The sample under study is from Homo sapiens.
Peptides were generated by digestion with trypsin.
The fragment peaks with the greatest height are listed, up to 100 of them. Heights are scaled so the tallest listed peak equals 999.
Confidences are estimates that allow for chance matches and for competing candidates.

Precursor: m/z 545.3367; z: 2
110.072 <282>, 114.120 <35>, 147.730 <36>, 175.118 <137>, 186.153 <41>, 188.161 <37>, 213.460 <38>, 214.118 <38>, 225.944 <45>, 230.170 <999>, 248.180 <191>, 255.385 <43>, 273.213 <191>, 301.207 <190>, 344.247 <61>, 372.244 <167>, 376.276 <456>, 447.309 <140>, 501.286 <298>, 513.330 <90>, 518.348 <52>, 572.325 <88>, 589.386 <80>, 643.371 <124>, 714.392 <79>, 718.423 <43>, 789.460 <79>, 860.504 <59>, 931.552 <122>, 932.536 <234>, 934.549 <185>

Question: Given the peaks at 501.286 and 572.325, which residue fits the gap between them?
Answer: The peaks are 71.039 apart, matching alanine (A) with residue mass 71.037.

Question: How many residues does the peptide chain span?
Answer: Number of residues: 7.

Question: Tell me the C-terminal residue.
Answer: Lysine, symbol K.

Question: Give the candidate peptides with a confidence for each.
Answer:
1. (tmt)-AAEAAAK(tmt) - confident, 99%

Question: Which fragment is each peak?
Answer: {"230.170": "tag ion", "376.276": "y1", "501.286": "b3", "273.213": "a1", "301.207": "b1", "372.244": "b2", "447.309": "y2", "643.371": "b5", "572.325": "b4", "589.386": "y4", "714.392": "b6", "789.460": "y6", "344.247": "a2", "518.348": "y3", "718.423": "y5", "214.118": "AAA internal"}

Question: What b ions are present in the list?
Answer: b1, b2, b3, b4, b5 and b6.